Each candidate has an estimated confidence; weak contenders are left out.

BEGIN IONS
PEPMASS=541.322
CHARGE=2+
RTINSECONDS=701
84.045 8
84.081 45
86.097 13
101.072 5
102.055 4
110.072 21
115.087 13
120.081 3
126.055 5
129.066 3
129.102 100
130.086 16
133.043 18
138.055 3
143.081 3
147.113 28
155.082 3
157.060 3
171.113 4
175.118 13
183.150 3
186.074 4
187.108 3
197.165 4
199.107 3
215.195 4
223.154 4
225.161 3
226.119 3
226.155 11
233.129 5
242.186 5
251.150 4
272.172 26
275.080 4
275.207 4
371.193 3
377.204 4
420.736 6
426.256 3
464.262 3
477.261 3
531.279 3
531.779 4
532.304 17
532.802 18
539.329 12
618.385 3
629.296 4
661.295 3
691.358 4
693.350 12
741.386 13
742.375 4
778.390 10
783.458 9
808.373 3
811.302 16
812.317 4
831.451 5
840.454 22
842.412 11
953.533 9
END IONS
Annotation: 84.045 -> imm(E-H2O), 84.081 -> imm(K-NH3), 86.097 -> imm(L/I), 102.055 -> imm(E), 110.072 -> imm(H), 129.102 -> y1-H2O, 130.086 -> y1-NH3, 147.113 -> y1, 225.161 -> b2-NH3, 242.186 -> b2, 371.193 -> y6++, 377.204 -> y3, 420.736 -> y7++, 464.262 -> internal IVHN, 532.802 -> prec-NH3++, 741.386 -> y6, 840.454 -> y7, 953.533 -> y8
Interpretation: KIVHNITEK - highly likely
Modified residues: none | Calculated monoisotopic mass: 1080.6291 Da | Backbone bonds with an ion: 5 of 8 | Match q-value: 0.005 | Species: Nasonia vitripennis | Precursor neutral mass: 1080.629 Da

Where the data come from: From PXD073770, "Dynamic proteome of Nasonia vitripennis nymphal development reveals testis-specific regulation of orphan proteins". The specimen is from Nasonia vitripennis. Cleaved with trypsin. For these measurements the instrument was Q Exactive HF.